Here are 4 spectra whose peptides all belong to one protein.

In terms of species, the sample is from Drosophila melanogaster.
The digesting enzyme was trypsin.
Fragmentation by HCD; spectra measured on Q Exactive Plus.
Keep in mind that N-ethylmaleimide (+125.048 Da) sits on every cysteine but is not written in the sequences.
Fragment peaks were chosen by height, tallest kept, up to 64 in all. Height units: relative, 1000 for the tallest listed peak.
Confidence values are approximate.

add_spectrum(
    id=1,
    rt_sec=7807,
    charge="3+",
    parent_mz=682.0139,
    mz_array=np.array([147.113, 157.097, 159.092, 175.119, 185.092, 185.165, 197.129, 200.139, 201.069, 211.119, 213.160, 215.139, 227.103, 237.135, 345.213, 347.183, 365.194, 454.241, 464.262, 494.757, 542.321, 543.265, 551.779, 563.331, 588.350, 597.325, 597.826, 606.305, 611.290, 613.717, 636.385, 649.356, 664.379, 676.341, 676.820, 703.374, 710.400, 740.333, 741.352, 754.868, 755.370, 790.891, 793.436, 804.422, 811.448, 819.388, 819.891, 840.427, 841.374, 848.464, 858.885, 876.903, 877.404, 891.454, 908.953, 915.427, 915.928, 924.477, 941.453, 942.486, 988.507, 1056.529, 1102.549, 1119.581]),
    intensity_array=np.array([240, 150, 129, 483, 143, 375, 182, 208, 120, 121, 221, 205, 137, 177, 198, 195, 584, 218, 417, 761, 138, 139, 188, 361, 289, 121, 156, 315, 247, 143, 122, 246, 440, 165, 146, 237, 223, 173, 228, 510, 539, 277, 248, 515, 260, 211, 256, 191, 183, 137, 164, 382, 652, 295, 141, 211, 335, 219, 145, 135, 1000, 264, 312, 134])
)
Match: NLHVVFTMNPSTDGLKDR 0.99
Labelled peaks: {"y1": 175.119, "y5": 588.350, "y6": 703.374, "y7": 804.422, "y8": 891.454, "y9": 988.507, "y9(2+)": 494.757, "y10": 1102.549, "y10(2+)": 551.779, "y13(2+)": 741.352, "y14(2+)": 790.891, "y15(2+)": 840.427, "y16(2+)": 908.953, "y16(3+)": 606.305, "b3": 365.194, "b4": 464.262, "b5": 563.331, "b6": 710.400, "b7": 811.448, "b8": 942.486, "b9": 1056.529, "y10-NH3(2+)": 543.265, "b3-H2O": 347.183, "b7-H2O": 793.436, "b8-H2O": 924.477, "a2": 200.139, "precursor-NH3(3+)": 676.341, "int PS-CO": 157.097, "int PS": 185.092, "int HV": 237.135}
Probably co-isolated: RAPEPLPSPEESPLPVPTK (3+, m/z 681.04): y1 147.113, y3 345.213, b4 454.241, b6 664.379, b8 848.464

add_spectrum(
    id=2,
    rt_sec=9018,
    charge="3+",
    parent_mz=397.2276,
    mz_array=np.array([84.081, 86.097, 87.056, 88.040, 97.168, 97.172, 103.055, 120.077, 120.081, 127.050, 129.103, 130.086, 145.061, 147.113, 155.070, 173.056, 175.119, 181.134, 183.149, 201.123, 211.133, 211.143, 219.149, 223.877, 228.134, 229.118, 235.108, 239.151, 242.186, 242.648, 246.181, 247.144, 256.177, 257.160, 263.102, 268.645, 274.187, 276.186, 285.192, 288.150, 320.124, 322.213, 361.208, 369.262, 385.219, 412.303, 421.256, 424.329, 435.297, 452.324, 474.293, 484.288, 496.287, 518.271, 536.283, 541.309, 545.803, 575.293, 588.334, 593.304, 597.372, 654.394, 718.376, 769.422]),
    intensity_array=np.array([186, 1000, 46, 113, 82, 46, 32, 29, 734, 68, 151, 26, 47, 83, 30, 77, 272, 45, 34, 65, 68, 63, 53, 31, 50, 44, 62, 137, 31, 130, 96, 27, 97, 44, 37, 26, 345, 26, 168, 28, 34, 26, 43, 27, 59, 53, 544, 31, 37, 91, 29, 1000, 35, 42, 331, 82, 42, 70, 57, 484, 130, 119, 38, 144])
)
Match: VRIDLGDFVR 0.99
Labelled peaks: {"y1": 175.119, "y2": 274.187, "y3": 421.256, "y3(2+)": 211.133, "y4": 536.283, "y4(2+)": 268.645, "y5": 593.304, "y9(2+)": 545.803, "b2": 256.177, "b3": 369.262, "b4": 484.288, "b4(2+)": 242.648, "b5": 597.372, "b6": 654.394, "b7": 769.422, "y2-NH3": 257.160, "y4-H2O": 518.271, "y5-H2O": 575.293, "y5-H2O(2+)": 288.150, "b2-NH3": 239.151, "b2-NH3(2+)": 120.077, "int GD-CO": 145.061, "int GD": 173.056, "int ID-CO": 201.123, "int FV-CO": 219.149, "int ID": 229.118, "int DF-CO": 235.108, "int FV": 247.144, "int DF": 263.102, "int GDF": 320.124, "int RID": 385.219, "Imm-L/I": 86.097, "Imm-D": 88.040, "Imm-F": 120.081}

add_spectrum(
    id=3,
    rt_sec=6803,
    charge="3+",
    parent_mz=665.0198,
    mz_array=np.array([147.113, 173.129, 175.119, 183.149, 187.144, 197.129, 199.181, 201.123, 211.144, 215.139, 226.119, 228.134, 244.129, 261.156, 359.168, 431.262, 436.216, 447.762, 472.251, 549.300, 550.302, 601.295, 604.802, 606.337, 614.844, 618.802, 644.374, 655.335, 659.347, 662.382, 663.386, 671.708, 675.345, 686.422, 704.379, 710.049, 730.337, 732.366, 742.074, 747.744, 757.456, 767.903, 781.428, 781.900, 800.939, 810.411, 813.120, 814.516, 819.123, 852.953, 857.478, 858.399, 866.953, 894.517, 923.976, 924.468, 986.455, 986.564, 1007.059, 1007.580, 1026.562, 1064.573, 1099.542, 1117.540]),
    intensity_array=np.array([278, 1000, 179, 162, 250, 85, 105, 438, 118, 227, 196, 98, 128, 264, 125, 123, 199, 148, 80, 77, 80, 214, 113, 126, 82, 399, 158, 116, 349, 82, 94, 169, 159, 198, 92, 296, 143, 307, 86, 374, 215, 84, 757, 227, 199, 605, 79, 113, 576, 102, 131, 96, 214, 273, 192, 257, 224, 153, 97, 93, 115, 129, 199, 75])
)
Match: RSDLEEQQLHLNVGLNK 0.99
Labelled peaks: {"y1": 147.113, "y2": 261.156, "y4": 431.262, "y6": 644.374, "y7": 757.456, "y8": 894.517, "y8(2+)": 447.762, "b3": 359.168, "b4": 472.251, "b5": 601.295, "b6": 730.337, "b7": 858.399, "b8": 986.455, "b9": 1099.542, "b10(2+)": 618.802, "b11(2+)": 675.345, "b12(2+)": 732.366, "b13(2+)": 781.900, "b14(2+)": 810.411, "b15(2+)": 866.953, "b16(2+)": 923.976, "y2-NH3": 244.129, "precursor-NH3(3+)": 659.347}

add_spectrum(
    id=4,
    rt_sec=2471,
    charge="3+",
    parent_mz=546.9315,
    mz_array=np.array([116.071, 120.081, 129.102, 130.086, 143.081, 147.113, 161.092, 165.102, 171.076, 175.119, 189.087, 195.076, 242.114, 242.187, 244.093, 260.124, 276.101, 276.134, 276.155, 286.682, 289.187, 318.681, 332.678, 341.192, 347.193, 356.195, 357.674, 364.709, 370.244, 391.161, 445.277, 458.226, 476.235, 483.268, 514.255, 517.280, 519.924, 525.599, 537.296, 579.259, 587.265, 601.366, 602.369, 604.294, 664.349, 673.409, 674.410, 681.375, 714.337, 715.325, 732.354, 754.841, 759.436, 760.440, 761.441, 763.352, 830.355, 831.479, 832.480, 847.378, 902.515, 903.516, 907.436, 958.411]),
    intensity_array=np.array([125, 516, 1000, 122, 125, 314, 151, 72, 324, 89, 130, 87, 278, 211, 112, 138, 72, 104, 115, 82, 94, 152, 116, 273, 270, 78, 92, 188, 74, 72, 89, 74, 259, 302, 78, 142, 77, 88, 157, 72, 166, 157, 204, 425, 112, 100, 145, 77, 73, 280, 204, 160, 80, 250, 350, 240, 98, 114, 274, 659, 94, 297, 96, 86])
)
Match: LKQM(ox)FQDQQEAEK 0.99
Labelled peaks: {"y1": 147.113, "y2": 276.155, "y3": 347.193, "y4": 476.235, "y5": 604.294, "y6": 732.354, "y7": 847.378, "y12(2+)": 763.352, "b2": 242.187, "b3": 370.244, "b4": 517.280, "b5": 664.349, "b5(2+)": 332.678, "b7": 907.436, "y1-H2O": 129.102, "y1-NH3": 130.086, "y4-H2O": 458.226, "y5-NH3": 587.265, "y6-H2O": 714.337, "y6-NH3": 715.325, "y6-H2O(2+)": 357.674, "y7-NH3": 830.355, "y8-NH3": 958.411, "y12-NH3(2+)": 754.841, "precursor-CH4SO(3+)": 525.599, "int QD": 244.093, "int QM(ox)": 276.101, "int FQ": 276.134, "int FQD": 391.161, "Imm-F": 120.081}

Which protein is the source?
Dynein heavy chain, cytoplasmic (Dhc64C, P37276).